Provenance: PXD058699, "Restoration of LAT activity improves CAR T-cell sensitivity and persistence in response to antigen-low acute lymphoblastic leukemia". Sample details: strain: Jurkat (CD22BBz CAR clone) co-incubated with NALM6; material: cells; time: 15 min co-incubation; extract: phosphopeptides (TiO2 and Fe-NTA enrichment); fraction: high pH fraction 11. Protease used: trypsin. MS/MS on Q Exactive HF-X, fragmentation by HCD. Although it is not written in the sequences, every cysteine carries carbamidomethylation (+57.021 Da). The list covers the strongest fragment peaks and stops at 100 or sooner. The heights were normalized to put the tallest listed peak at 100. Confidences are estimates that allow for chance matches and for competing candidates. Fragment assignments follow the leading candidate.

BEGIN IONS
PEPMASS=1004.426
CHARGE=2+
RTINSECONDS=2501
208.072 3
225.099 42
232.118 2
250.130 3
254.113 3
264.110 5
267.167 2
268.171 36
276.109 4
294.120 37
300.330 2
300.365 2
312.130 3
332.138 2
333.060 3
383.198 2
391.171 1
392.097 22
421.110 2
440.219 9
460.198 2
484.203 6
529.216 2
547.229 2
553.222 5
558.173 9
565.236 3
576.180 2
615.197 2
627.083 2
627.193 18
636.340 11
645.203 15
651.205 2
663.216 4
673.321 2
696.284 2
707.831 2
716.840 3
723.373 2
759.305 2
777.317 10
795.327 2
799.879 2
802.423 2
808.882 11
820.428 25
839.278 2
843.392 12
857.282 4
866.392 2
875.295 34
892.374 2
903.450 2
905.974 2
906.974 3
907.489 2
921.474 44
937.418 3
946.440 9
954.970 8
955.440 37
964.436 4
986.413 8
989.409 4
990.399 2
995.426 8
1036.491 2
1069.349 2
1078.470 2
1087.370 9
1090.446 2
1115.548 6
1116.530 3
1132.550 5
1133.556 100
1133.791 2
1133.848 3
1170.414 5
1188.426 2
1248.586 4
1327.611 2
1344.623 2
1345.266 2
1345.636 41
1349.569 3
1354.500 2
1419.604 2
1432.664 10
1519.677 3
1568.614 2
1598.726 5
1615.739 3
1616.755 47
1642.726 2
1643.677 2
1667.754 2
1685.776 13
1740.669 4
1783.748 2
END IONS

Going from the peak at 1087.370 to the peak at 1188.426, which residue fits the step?
Gap 101.056: threonine (T), residue mass 101.048.

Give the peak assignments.
m/z 268.171: y2 +SR[Label:13C(6)]
m/z 383.198: y3 +D
m/z 440.219: y4 +G
m/z 636.340: y6 +PV
m/z 723.373: y7 +S
m/z 820.428: y8 +P
m/z 921.474: y9 +T
m/z 1036.491: y10 +D
m/z 1133.556: y11 +P
m/z 1248.586: y12 +D
m/z 1345.636: y13 +P
m/z 673.321: y13++
m/z 1432.664: y14 +S
m/z 716.840: y14++
m/z 1616.755: y16 +PS
m/z 808.882: y16++
m/z 1783.748: y17 +S[Phospho]
m/z 892.374: y17++
m/z 225.099: b2 +SH
m/z 392.097: b3 +S[Phospho]
m/z 576.180: b5 +PS
m/z 663.216: b6 +S
m/z 875.295: b8 +PD
m/z 1087.370: b10 +PD
m/z 1188.426: b11 +T
m/z 1568.614: b15
m/z 1740.669: b17 +GD
m/z 802.423: y8-H2O
m/z 1115.548: y11-H2O
m/z 1116.530: y11-NH3
m/z 1327.611: y13-H2O
m/z 707.831: y14-H2O++
m/z 1598.726: y16-H2O
m/z 799.879: y16-H2O++
m/z 1685.776: y17-H3PO4
m/z 843.392: y17-H3PO4++
m/z 294.120: b3-H3PO4
m/z 391.171: b4-H3PO4
m/z 558.173: b5-H2O
m/z 565.236: b6-H3PO4
m/z 645.203: b6-H2O
m/z 777.317: b8-H3PO4
m/z 857.282: b8-H2O
m/z 989.409: b10-H3PO4
m/z 1069.349: b10-H2O
m/z 1090.446: b11-H3PO4
m/z 1170.414: b11-H2O
m/z 1354.500: b13-H2O
m/z 955.440: prec-H3PO4++
m/z 995.426: prec-H2O++
m/z 484.203: internal-PSSPD

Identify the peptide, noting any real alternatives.
1. SHS[Phospho]PSSPDPDTPSPVGDSR[Label:13C(6)], firm

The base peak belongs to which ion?
That's y11 at m/z 1133.556, in other words the last 11 residues (PDTPSPVGDSR), charge 1+.

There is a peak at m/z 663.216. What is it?
Peak at m/z 663.216, assigned b6: the first 6 residues (SHSPSS), charge 1+.

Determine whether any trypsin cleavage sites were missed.
It has none.

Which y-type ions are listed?
y2, y3, y4, y6, y7, y8, y9, y10, y11, y12, y13, y14, y16 and y17.